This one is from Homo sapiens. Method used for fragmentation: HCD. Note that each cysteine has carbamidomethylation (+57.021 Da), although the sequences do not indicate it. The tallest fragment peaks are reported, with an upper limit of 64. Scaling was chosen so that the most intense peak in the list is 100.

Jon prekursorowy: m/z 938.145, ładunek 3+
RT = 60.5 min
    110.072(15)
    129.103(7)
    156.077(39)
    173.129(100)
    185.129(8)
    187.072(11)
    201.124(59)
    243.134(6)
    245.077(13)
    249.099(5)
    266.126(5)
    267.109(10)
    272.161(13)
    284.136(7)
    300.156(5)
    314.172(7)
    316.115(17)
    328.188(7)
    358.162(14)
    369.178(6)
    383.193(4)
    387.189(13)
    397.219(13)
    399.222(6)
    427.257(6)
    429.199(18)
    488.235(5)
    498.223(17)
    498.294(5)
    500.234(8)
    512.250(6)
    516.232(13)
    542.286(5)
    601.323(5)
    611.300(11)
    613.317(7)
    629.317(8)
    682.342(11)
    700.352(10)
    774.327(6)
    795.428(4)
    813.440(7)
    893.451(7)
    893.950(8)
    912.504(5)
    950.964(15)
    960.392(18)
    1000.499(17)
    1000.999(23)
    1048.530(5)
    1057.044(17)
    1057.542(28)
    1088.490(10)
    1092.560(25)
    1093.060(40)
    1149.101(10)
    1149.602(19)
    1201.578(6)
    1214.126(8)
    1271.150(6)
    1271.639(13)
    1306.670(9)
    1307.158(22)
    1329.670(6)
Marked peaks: imm H = 110.072, y1 = 156.077, a2 = 173.129, int(LA) = 185.129, int(AD) = 187.072, b2 = 201.124, int(EL) = 243.134, int(DE) = 245.077, y2-H2O = 266.126, y2-NH3 = 267.109, b3 = 272.161, y2 = 284.136, int(LAD) = 300.156, int(ELA) = 314.172, int(ADE) = 316.115, int(LVD) = 328.188, int(DEL) = 358.162, b4-H2O = 369.178, b4 = 387.189, y3 = 397.219, int(ELAL) = 427.257, int(LADE) = 429.199, a5 = 488.235, b5-H2O = 498.223, y4 = 512.250, b5 = 516.232, a6 = 601.323, b6-H2O = 611.300, b6 = 629.317, b7-H2O = 682.342, b7 = 700.352, y6 = 774.327, b8-H2O = 795.428, b8 = 813.440, y15²⁺ = 893.451, y15²⁺ isotope = 893.950, b9 = 912.504, y16²⁺ = 950.964, y8 = 960.392, y17²⁺ = 1000.499, y17²⁺ isotope = 1000.999, y18-NH3²⁺ = 1048.530, y18²⁺ = 1057.044, y18²⁺ isotope = 1057.542, y9 = 1088.490, y19²⁺ = 1092.560, y19²⁺ isotope = 1093.060, y20²⁺ = 1149.101, y20²⁺ isotope = 1149.602, y10 = 1201.578, y22²⁺ = 1271.150, y11 = 1329.670
Rank 1: SLADELALVDVLEDKLKGEMMDLQH
Assignment confidence: confident
Alternatives: none
Mods: none
Calculated mass: 2811.4034 Da
Bond coverage: 18 of 24